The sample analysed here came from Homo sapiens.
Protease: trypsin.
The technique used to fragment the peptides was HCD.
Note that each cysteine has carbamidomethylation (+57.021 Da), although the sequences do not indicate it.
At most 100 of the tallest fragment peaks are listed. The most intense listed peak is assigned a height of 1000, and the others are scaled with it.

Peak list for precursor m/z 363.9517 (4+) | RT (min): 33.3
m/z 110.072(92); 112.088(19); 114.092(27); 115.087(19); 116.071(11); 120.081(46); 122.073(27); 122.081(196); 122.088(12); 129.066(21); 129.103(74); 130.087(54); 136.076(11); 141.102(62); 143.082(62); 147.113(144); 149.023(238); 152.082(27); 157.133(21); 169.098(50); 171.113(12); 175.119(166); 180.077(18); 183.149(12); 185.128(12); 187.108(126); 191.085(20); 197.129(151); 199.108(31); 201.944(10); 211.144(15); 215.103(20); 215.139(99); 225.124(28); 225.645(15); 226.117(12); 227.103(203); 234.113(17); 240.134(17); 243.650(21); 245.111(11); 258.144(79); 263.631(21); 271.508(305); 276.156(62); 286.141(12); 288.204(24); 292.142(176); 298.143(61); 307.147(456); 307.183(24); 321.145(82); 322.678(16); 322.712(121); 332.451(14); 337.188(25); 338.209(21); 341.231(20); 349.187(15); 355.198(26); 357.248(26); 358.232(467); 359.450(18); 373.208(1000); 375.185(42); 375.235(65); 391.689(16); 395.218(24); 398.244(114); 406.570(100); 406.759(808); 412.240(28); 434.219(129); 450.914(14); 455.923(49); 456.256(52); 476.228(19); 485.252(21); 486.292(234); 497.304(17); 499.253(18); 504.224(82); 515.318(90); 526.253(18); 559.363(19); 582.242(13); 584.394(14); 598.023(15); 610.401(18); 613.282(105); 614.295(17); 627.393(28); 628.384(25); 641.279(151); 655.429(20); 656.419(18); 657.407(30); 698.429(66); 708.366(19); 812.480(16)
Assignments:
- y1 +R, 175.119
- y2 +L, 288.204
- y3 +S, 375.235
- y5++ +LR, 322.712
- y6++ +A, 358.232
- y7++ +P, 406.759
- y7+++, 271.508
- y10+++ +REH, 412.240
- y11+++ +M, 455.923
- b3 +SMR, 375.185
- b4 +E, 504.224
- b5 +H, 641.279
- b5++, 321.145
- y5-NH3, 627.393
- y6-NH3, 698.429
- y7-NH3++, 398.244
- a2, 191.085
- a4, 476.228
- precursor-H2O++++, 359.450
- internal ALR, 341.231
- Imm-H, 110.072
- Imm-R-NH3, 112.088
- y11+++ 13C, 456.256
Likeliest peptide: SMREHPALRSLR
Confidence in the match: 0.99
Modifications: none
Chemical formula: C60H105N23O17S
Calculated mass: 1451.7780 Da
Error: -0.2 ppm
Matched intensity: 36%
Bonds covered: 10 of 11